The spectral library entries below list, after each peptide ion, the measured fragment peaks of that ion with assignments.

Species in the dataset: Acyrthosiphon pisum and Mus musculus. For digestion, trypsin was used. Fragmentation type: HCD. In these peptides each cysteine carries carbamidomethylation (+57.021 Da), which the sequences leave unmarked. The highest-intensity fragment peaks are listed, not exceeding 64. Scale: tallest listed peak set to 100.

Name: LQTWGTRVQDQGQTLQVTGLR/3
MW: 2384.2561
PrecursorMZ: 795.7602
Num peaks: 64
110.071 16
119.175 5
126.128 14
127.125 16
128.135 11
131.118 34
134.148 6
159.092 5 imm. W
166.061 6
167.020 9
175.119 17 y1
178.053 12
208.097 7
210.025 17
225.123 14 b2-NH3
242.150 33 b2
260.139 4
294.120 9
305.215 6
325.187 4 b3-H2O
343.198 9 b3
345.225 5 y3
354.709 5
363.715 44
388.288 9
399.252 8
404.244 4
404.283 4
413.249 31
446.272 12 y4
462.783 10
475.320 11
513.314 55
527.304 20
545.341 15 y5
574.316 4
574.388 10
656.373 4 y6-NH3
657.331 6 b11(2+)
673.400 27 y6
786.483 21 y7
843.402 7
887.531 28 y8
900.492 5 y16(2+)
920.490 5 y17-NH3(2+)
929.001 36 y17(2+)
944.459 20
1013.529 7 y18-NH3(2+)
1015.590 6 y9
1022.041 42 y18(2+)
1050.553 14
1063.560 9 y19-H2O(2+)
1064.055 16 y19-NH3(2+)
1072.562 100 y19(2+)
1128.082 10 y20-NH3(2+)
1147.623 26
1183.645 9 y11-NH3
1185.602 7 b10
1200.671 25 y11
1218.660 9
1257.599 4
1315.698 6 y12
1443.754 6 y13
1460.786 6
Chance of being right: 0.99

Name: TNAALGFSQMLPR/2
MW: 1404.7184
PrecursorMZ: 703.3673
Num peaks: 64
110.071 5
112.087 1 imm. R-NH3
113.035 4
115.087 2 int AA-CO
116.508 2
120.081 5 imm. F
124.401 1
127.125 2
127.131 1
128.134 2
129.066 7
129.132 2
143.081 2 int AA
157.133 2
158.092 3 y1-NH3
171.076 3
172.072 2
175.119 7 y1
178.053 1
181.061 3
186.087 5 int NA
188.103 4 a2
198.087 3 b2-H2O
199.071 3 b2-NH3
210.025 2
216.098 51 b2
242.114 5
252.098 1
253.130 2
255.145 9 y2-NH3
257.124 4 int NAA
269.124 4 b3-H2O
270.109 4 b3-NH3
272.172 18 y2
285.119 2
287.135 47 b3
313.151 10
330.177 3 a4
340.161 3 b4-H2O
341.146 5 b4-NH3
347.138 3 int SQM
358.172 12 b4
368.229 2 y3-NH3
385.256 5 y3
420.188 1 int GFSQ
426.235 2
460.221 1 int SQML
471.256 1 b5
475.230 2
516.296 5 y4
551.228 3
581.304 2
644.355 5 y5
664.312 3
731.386 22 y6
878.455 18 y7
917.466 2 y8-H2O
918.451 2 y8-NH3
935.476 100 y8
1030.551 1 y9-H2O
1048.561 55 y9
1119.598 31 y10
1190.635 19 y11
1315.647 2
Chance of being right: 0.99